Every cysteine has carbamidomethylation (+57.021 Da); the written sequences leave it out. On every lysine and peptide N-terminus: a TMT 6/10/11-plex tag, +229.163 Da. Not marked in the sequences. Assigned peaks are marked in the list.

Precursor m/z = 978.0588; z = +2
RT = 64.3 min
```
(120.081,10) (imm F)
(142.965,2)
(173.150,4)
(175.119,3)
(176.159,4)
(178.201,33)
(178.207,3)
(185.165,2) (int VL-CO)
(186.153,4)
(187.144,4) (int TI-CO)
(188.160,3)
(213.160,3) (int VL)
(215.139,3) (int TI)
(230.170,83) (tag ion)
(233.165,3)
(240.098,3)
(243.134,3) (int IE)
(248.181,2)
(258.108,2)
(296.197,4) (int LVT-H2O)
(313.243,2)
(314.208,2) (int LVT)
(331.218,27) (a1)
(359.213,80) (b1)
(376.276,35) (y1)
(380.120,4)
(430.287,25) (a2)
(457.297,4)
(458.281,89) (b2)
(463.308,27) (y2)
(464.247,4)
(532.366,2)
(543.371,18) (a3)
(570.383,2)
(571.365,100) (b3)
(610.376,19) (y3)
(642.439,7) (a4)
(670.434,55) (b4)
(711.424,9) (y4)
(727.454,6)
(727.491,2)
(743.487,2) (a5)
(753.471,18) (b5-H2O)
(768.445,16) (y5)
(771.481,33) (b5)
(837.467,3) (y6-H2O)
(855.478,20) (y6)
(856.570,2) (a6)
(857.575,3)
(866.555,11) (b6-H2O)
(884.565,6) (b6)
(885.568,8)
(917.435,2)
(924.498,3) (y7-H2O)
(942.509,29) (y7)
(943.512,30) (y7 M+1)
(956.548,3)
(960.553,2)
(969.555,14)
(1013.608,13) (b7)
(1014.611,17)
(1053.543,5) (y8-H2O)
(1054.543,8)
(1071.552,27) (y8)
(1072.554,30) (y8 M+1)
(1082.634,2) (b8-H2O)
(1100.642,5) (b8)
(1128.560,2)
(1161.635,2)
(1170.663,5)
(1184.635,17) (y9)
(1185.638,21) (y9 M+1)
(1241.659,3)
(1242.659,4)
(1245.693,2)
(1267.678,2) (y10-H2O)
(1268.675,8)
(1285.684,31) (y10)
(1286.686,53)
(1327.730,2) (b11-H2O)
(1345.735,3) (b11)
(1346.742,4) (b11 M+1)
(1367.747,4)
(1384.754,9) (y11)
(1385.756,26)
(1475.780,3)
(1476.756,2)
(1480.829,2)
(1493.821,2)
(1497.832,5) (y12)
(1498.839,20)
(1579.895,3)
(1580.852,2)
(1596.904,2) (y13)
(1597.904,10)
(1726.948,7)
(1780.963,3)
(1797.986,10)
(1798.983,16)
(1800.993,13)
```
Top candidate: EVLVTIESSGTFSK (99%)
Chemical formula: C82[13C]8H149N17[15N]2O28
Explained intensity: 73%
Cleavages seen: 13 of 13
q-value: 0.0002
Taxon: Mus musculus
Stretches of unproven order: none

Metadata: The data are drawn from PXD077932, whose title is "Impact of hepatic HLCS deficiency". The sample analysed here came from Mus musculus. The sample: run type: fraction series; material: liver; genotype: Hlcs floxed; time: 24 h fasted; tmt mix: eGFP-injected control and iCre-injected Hlcs liver knockout; fraction: 7. The protease here was trypsin. Acquired on Orbitrap Fusion Lumos with HCD.